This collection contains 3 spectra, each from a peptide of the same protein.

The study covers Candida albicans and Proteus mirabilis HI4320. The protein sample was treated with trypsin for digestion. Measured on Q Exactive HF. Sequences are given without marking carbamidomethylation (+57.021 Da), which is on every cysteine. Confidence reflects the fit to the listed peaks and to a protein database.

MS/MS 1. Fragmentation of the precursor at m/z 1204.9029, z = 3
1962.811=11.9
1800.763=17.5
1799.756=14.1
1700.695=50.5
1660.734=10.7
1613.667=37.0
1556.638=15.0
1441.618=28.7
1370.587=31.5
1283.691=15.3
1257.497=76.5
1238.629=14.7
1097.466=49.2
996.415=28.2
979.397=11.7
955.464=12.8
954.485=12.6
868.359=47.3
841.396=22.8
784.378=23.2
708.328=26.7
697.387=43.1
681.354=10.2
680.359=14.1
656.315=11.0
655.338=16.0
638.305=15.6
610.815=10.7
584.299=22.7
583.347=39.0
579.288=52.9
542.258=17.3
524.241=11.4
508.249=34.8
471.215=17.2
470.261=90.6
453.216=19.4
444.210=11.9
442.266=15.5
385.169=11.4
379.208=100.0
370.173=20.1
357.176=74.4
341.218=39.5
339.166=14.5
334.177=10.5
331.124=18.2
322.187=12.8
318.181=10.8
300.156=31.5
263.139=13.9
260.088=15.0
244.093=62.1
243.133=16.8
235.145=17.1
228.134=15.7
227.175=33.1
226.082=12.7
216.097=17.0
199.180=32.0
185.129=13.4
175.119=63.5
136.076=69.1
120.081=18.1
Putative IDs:
  IINEINPSANTALEGLYVSGDALCTQCEAEGFR - secure, 99%
Fragment ions: 120.081 is immonium F; 136.076 is immonium Y; 175.119 is y1; 185.129 is AL internal; 199.180 is a2; 216.097 is NT internal; 226.082 is NE-H2O internal; 227.175 is b2; 228.134 is IN internal; 235.145 is YV-CO internal; 243.133 is EI internal; 244.093 is NE internal; 260.088 is SGD internal; 263.139 is YV internal; 300.156 is LEG internal; 322.187 is y2; 331.124 is SGDA internal; 334.177 is GLY internal; 339.166 is INE-H2O internal; 341.218 is b3; 357.176 is INE internal; 370.173 is NPSA internal; 379.208 is y3; 442.266 is a4; 470.261 is b4; 471.215 is NEIN internal; 508.249 is y4; 542.258 is PSANTA internal; 579.288 is y5; 583.347 is b5; 680.359 is b6-NH3; 697.387 is b6; 708.328 is y6; 868.359 is y7; 979.397 is y8-NH3; 996.415 is y8; 1097.466 is y9; 1238.629 is b12; 1257.497 is y10; 1370.587 is y11; 1441.618 is y12; 1556.638 is y13; 1613.667 is y14; 1700.695 is y15; 1799.756 is y16; 1800.763 is y16 isotope

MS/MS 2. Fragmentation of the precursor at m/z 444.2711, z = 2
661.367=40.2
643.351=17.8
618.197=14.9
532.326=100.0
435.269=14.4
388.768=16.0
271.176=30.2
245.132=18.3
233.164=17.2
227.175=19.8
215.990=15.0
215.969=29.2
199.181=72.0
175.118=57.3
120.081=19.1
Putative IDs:
  LIEPFIR - secure, 99%
Fragment ions: 120.081 is immonium F; 175.118 is y1; 199.181 is a2; 227.175 is b2; 271.176 is y2-NH3; 435.269 is y3; 532.326 is y4; 643.351 is y5-H2O; 661.367 is y5

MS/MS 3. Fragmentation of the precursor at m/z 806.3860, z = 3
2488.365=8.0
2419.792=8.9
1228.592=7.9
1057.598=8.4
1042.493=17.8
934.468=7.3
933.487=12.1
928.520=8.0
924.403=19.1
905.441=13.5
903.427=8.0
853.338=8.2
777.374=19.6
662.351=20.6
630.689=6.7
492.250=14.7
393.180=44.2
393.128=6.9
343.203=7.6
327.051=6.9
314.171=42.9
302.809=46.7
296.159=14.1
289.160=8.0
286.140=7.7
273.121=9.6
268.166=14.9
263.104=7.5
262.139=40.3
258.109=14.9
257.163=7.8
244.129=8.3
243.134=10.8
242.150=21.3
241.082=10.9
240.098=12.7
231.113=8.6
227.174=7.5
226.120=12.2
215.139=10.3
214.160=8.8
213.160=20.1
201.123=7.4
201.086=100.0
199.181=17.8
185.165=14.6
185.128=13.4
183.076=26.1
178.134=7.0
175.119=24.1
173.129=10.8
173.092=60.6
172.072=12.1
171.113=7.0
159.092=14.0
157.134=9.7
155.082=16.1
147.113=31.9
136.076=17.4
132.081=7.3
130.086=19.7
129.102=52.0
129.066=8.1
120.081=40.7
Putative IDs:
  EALLQEFDDKWHQDGLVMDK - secure, 99%
Fragment ions: 120.081 is immonium F; 129.102 is y1-H2O; 130.086 is y1-NH3; 147.113 is y1; 157.134 is AL-CO internal; 159.092 is immonium W; 171.113 is GL internal; 173.092 is a2; 183.076 is b2-H2O; 185.128 is AL internal; 185.165 is LV-CO internal; 199.181 is LL-CO internal; 201.086 is b2; 213.160 is LV internal; 227.174 is LL internal; 240.098 is QE-H2O internal; 242.150 is LQ internal; 244.129 is y2-H2O; 258.109 is QE internal; 262.139 is y2; 263.104 is FD internal; 286.140 is DGL internal; 296.159 is b3-H2O; 314.171 is b3; 393.180 is y3; 492.250 is y4; 662.351 is y6; 777.374 is y7; 905.441 is y8; 1042.493 is y9; 1228.592 is y10

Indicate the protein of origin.
Aminopeptidase N (pepN, B4EVC1, Proteus mirabilis).

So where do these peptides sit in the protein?
IINEINPSANTALEGLYVSGDALCTQCEAEGFR (94-126), EALLQEFDDKWHQDGLVMDK (729-748), LIEPFIR (826-832).

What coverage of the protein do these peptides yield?
The covered part amounts to 60 of 871 residues (7%).